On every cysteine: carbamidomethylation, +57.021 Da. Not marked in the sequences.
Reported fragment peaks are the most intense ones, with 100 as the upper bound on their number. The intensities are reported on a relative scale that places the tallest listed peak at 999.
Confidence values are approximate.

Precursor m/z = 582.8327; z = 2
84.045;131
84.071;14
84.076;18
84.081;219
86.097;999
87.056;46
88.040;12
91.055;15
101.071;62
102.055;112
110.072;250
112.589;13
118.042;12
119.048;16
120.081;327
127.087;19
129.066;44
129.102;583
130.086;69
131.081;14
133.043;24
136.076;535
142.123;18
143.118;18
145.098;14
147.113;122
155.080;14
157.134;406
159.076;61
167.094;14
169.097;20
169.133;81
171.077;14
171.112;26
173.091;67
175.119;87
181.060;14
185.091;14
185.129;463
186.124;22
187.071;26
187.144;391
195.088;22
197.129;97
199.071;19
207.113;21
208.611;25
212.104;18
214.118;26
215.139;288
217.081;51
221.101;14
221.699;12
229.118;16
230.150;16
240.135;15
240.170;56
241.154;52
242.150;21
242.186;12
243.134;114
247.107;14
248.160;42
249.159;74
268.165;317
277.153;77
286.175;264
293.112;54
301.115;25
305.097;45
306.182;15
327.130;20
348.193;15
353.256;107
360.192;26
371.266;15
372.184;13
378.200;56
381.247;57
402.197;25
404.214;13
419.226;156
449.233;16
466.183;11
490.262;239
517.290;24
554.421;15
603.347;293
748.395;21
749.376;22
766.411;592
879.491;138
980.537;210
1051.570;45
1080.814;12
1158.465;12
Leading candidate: LATLYLANGTK
P(correct): 99%
PTMs: none; Chemical formula: C53H89N13O16; Monoisotopic mass: 1163.6550 Da; Precursor error: -3.6 ppm; Matched intensity: 76%; Source protein: Amine oxidase domain-containing protein (BJF96_g5050, A0A2J8ECS8); Organism: Verticillium dahliae; Observed mass: 1163.651 Da; Order taken from the database: N8-G9
Peak labels: 147.113 -> y1; 248.160 -> y2; 419.226 -> y4; 490.262 -> y5; 603.347 -> y6; 766.411 -> y7; 879.491 -> y8; 980.537 -> y9; 1051.570 -> y10; 185.129 -> b2; 286.175 -> b3; 129.102 -> y1-18; 130.086 -> y1-17; 230.150 -> y2-18; 402.197 -> y4-17; 748.395 -> y7-18; 749.376 -> y7-17; 517.290 -> y10-18(2+); 268.165 -> b3-18; 381.247 -> b4-18; 157.134 -> a2; 131.081 -> int. GT-28; 145.098 -> int. AT-28; 155.080 -> int. AT-18; 159.076 -> int. GT; 173.091 -> int. AT; 187.144 -> int. TL-28; 197.129 -> int. TL-18; 215.139 -> int. TL; 249.159 -> int. LY-28; 277.153 -> int. LY; 348.193 -> int. YLA; 360.192 -> int. TLY-18; 378.200 -> int. TLY; 84.081 -> K-17 immonium; 86.097 -> L/I immonium; 87.056 -> N immonium; 136.076 -> Y immonium

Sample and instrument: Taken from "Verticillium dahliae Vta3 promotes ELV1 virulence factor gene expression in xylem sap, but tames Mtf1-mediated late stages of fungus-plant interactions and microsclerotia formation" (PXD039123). In terms of species, the sample is from Verticillium dahliae JR2. Sample conditions: strain: JR2; material: mycelium; medium: potato dextrose medium; time: 5 days growth; extract: GFP-Trap pull-down eluate. Proteins were cut into peptides with trypsin. The peptides were measured on Q Exactive HF. Processing: isotope clusters collapsed and converted to charge 1; other peaks left as measured.